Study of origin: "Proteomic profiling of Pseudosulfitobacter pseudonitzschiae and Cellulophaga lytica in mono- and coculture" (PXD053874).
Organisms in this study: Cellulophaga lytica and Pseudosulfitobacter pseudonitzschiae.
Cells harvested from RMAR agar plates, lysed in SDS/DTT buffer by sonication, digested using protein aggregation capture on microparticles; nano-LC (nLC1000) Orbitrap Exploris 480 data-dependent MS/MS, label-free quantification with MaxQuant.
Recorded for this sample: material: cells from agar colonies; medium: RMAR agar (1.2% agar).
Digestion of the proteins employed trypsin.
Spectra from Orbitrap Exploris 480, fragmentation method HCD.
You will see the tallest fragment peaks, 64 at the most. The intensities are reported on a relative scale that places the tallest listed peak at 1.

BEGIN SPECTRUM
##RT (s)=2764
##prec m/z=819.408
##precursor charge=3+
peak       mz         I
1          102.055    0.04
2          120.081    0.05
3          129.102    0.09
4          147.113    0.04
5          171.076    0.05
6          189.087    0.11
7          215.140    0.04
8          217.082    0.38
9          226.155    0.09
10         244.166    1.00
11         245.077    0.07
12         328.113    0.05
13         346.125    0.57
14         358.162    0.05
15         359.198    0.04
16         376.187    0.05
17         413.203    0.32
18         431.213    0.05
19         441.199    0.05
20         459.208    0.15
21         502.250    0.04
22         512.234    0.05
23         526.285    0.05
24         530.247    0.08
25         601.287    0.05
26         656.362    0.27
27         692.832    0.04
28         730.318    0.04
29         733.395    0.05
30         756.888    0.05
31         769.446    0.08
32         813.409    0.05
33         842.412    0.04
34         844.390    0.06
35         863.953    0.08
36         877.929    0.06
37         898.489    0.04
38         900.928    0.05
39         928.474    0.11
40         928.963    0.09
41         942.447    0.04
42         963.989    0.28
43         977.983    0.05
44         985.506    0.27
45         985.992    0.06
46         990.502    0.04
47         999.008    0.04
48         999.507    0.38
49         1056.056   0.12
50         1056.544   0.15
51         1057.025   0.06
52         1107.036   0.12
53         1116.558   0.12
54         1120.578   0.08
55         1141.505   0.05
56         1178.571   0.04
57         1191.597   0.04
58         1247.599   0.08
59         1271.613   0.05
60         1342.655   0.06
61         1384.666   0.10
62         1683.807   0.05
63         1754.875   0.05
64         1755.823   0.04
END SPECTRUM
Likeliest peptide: TDELAAETIKHMMSELPSLDPK (99%)
Modified residues: none
Chemical formula: C105H174N26O37S2
Theoretical neutral mass: 2455.1975 Da
Matched intensity: 83%
Backbone bonds with an ion: 18 of 21
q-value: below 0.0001
Protein match: Acetyl-CoA acetyltransferase (Celly_2544, F0RIL7)
Organism: Cellulophaga lytica
Observed mass: 2455.202 Da
Fragment ions:
E immonium	102.06
y1-H2O	129.10
y1	147.11
a2	189.09
int. TI	215.14
b2	217.08
y2-H2O	226.16
y2	244.17
int. DE	245.08
b3-H2O	328.11
b3	346.13
int. DEL	358.16
y3	359.20
int. PSLD	413.20
a4	431.21
b4-H2O	441.20
b4	459.21
a5	502.25
b5-H2O	512.23
b5	530.25
b6	601.29
y6	656.36
y12^2+	692.83
b7	730.32
y13^2+	756.89
y7	769.45
y14^2+	813.41
b15^2+	844.39
y15^2+	863.95
y8	898.49
b16^2+	900.93
y16^2+	928.47
y17^2+	963.99
y9	985.51
y18-H2O^2+	990.50
y18^2+	999.51
y19^2+	1056.06
b20^2+	1107.04
y10	1116.56
y20^2+	1120.58
b11-H2O	1191.60
y11	1247.60
y12	1384.67